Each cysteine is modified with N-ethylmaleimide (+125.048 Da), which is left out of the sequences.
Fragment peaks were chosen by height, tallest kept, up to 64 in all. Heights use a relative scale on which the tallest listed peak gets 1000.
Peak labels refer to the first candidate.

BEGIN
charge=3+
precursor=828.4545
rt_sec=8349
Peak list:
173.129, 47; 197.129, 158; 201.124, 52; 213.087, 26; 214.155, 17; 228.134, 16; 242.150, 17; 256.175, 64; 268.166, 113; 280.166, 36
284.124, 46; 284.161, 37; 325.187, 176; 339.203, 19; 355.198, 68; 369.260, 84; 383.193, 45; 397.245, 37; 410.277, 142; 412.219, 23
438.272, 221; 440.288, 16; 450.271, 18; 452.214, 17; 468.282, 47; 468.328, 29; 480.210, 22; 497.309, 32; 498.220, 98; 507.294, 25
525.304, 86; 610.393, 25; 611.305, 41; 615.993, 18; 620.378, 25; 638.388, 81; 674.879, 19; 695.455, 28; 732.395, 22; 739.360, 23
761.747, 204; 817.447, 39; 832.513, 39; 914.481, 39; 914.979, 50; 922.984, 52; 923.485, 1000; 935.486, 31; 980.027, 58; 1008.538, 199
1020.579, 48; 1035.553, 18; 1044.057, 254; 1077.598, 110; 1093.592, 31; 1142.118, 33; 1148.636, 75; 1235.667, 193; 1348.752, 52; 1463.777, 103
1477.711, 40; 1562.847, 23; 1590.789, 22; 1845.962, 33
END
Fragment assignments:
923.49: y18²⁺
1044.06: y21²⁺
438.27: int PVAGI
761.75: y23³⁺
1008.54: y20²⁺
1235.67: y12
325.19: int PVAG
197.13: int PV
268.17: int PVA
1077.60: y10
1463.78: b16
498.22: int PDAVD
525.30: b6
369.26: y3
638.39: b7
1148.64: y11
355.20: int SPVA
256.18: y2
980.03: y19²⁺
201.12: b2
1348.75: y13
914.98: y18-NH3²⁺
1020.58: b11
173.13: a2
468.28: b5
284.12: int PDA
383.19: int GIPD
611.31: int PDAVDI
817.45: y16²⁺
832.51: y7
914.48: y18-H2O²⁺
284.16: int SPV
397.25: b4
280.17: b3-H2O
1142.12: y23²⁺
1845.96: y18
497.31: a6
1093.59: y22²⁺
468.33: y4
695.46: y6
213.09: int PD
620.38: b7-H2O
507.29: b6-H2O
610.39: a7
1562.85: y15
732.40: y14²⁺
674.88: y13²⁺
339.20: int AGIP
450.27: b5-H2O
1035.55: y21-NH3²⁺
242.15: int AGI
440.29: a5
228.13: int NL
Sequence: LSPVAGIPDAVDISAGGMHNLVLTK[+8.0142] (99%)
Chemical formula: C103[13C]6H183N27[15N]2O34S
Monoisotopic mass: 2482.3345 Da
Mass error: +2.9 ppm
Intensity explained: 92%
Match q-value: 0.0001
Source protein: Regulator of chromosome condensation (Rcc1, P25171)

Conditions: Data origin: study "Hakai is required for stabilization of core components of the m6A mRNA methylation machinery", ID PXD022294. Organism(s): Drosophila melanogaster. Sample details: strain: S2R+; material: cells; silac mix: Hakai knockdown (heavy) vs lacZ control knockdown (light), forward. The peptides come from proteins digested with trypsin. These are HCD spectra acquired on Q Exactive Plus.